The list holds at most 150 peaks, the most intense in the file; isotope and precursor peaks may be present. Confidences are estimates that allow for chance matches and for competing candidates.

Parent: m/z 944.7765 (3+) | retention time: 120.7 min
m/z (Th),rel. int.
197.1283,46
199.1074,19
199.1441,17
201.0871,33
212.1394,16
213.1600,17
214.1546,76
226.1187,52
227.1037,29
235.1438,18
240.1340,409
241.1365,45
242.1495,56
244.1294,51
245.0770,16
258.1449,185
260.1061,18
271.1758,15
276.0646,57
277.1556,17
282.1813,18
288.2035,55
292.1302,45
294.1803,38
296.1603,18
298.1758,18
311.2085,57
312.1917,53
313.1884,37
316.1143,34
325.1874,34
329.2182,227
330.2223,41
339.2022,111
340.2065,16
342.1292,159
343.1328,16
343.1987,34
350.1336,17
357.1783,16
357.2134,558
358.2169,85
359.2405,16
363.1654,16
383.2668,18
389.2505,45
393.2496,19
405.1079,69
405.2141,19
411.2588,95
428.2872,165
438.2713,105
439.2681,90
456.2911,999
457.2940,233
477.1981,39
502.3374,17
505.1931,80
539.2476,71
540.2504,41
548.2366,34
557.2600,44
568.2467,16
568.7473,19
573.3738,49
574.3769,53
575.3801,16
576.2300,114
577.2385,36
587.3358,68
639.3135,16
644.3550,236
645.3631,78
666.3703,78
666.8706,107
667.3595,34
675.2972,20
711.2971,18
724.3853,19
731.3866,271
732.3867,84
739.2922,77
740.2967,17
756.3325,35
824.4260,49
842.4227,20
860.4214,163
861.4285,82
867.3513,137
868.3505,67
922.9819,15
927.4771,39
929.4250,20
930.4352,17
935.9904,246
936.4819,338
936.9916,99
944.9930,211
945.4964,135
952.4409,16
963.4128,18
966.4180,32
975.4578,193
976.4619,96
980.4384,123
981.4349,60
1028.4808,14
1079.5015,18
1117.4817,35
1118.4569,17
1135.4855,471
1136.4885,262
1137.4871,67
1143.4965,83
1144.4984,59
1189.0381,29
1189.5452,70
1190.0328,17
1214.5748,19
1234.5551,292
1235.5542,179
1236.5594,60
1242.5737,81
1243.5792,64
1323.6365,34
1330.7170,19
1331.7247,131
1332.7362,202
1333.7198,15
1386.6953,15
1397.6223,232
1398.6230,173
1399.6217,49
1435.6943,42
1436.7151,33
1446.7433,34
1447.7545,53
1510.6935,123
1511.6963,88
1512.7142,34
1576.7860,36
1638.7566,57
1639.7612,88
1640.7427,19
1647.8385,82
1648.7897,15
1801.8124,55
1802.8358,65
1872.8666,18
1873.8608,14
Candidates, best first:
#1 GSLVVPEDYAYQLYVC(+57.02)DESGMPALR (prob. 0.99)
Modified residues: carbamidomethylation on C16 | Formula: C125H190N30O41S2 | Mass error: -2.5 ppm | Precursor neutral mass: 2831.308 Da | Order not shown by the fragments: G1-L3, P6-Y9, L24-R25
Ion assignments: y4 = 456.2911, b4 = 357.2134, y10 = 1135.4855, b3-H2O = 240.1340, y11 = 1234.5551, y7 = 731.3866, y10 iso1 = 1136.4885, y6 = 644.3550, y4 iso1 = 457.2940, y12 = 1397.6223, a4 = 329.2182, y9 = 975.4578, b3 = 258.1449, y11 iso1 = 1235.5542, y12 iso1 = 1398.6230, y8 = 860.4214, int. PED = 342.1292, y13 = 1510.6935, int. PEDYA = 576.2300, b4-H2O = 339.2022, b5-H2O = 438.2713, y9 iso1 = 976.4619, y4-NH3 = 439.2681, y13 iso1 = 1511.6963, y14 iso1 = 1639.7612, b4 iso1 = 358.2169, y7 iso1 = 732.3867, y8 iso1 = 861.4285, int. PEDY = 505.1931, y6 iso1 = 645.3631, int. PEDYAY = 739.2922, int. QL-CO = 214.1546, y20^2 iso1 = 1189.5452, int. C(+57.02)DE = 405.1079, y5 = 587.3358, y10 iso2 = 1137.4871, y11 iso2 = 1236.5594, y14 = 1638.7566, int. C(+57.02)D = 276.0646, int. QL = 242.1495, y2 = 288.2035, y15 = 1801.8124, y12 iso2 = 1399.6217, int. VP = 197.1283, int. YQ = 292.1302, b3-H2O iso1 = 241.1365, b13 = 1435.6943, a4 iso1 = 330.2223, int. PEDYA iso1 = 577.2385, y10-H2O = 1117.4817, int. PE = 227.1037, y20^2 = 1189.0381, y8-H2O = 842.4227, int. YQL = 405.2141, int. PE-CO = 199.1074, y10^2 iso1 = 568.7473, int. VC(+57.02) = 260.1061, y16 = 1872.8666, int. PAL = 282.1813, int. LV = 213.1600, int. LY = 277.1556, int. VV = 199.1441, y10-NH3 = 1118.4569, int. PEDYAY iso1 = 740.2967, int. DYA = 350.1336, int. AYQ = 363.1654, b4-H2O iso1 = 340.2065, int. ED = 245.0770, int. PED iso1 = 343.1328, y3 = 359.2405, y10^2 = 568.2467, y2-NH3 = 271.1758, y16 iso1 = 1873.8608

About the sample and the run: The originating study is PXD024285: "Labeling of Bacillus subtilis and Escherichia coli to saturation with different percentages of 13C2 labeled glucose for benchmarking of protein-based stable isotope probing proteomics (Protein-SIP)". The study covers Escherichia coli and Bacillus subtilis subsp. subtilis 6051-HGW. Experimental condition: strain: K12; material: cells; medium: M9 minimal medium with glucose; treatment: glucose-2-13C labeling; dose: 0% 13C2 glucose (natural abundance). Peptides were produced with trypsin as the protease. The instrument was Q Exactive Plus, and the fragmentation method was HCD.